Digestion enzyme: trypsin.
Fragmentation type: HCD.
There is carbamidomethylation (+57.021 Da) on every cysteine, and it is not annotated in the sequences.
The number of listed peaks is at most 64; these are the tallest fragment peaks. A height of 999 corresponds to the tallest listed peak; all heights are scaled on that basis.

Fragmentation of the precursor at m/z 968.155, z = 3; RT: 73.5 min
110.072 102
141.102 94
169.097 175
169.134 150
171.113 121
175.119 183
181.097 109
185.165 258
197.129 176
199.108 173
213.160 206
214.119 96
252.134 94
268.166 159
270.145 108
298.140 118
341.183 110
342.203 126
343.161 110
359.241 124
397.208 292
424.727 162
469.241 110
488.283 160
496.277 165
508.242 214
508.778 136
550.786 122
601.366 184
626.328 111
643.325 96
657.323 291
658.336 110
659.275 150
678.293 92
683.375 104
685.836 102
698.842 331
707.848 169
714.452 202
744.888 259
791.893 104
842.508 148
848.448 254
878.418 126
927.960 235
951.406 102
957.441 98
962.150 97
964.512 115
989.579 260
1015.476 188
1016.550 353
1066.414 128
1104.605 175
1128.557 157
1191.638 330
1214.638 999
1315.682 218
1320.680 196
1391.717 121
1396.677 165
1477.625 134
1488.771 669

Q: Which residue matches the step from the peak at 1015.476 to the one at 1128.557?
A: Gap of 113.081 observed, consistent with residue mass 113.084 for leucine or isoleucine (L/I).

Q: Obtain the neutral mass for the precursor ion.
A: 2901.443 Da, where the mass equals 3 times (m/z − 1.00728).

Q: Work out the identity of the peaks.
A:
| m/z | ion |
|---|---|
| 110.072 | Imm-H |
| 141.102 | internal PA-CO |
| 169.097 | internal PA |
| 171.113 | internal IG |
| 175.119 | y1 |
| 181.097 | internal TP-H2O |
| 185.165 | a2 |
| 199.108 | internal TP |
| 213.160 | b2 |
| 252.134 | internal TPA-H2O |
| 270.145 | internal TPA |
| 298.140 | internal PAE |
| 342.203 | b3 |
| 359.241 | y3 |
| 488.283 | y4 |
| 508.242 | b8++ |
| 601.366 | y5 |
| 626.328 | b5 |
| 657.323 | b11++ |
| 698.842 | b12-H2O++ |
| 707.848 | b12++ |
| 714.452 | y6 |
| 744.888 | y13++ |
| 791.893 | b14++ |
| 842.508 | y7 |
| 878.418 | b7 |
| 957.441 | b17++ |
| 962.150 | prec-H2O+++ |
| 989.579 | y8 |
| 1015.476 | b8 |
| 1104.605 | y9 |
| 1128.557 | b9 |
| 1191.638 | y10 |
| 1320.680 | y11 |
| 1391.717 | y12 |
| 1396.677 | b12-H2O |
| 1488.771 | y13 |

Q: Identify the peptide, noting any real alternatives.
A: IVEFHHN[Deamidated]HIGQTPAESDFQLLEIAR (near certain, 99%)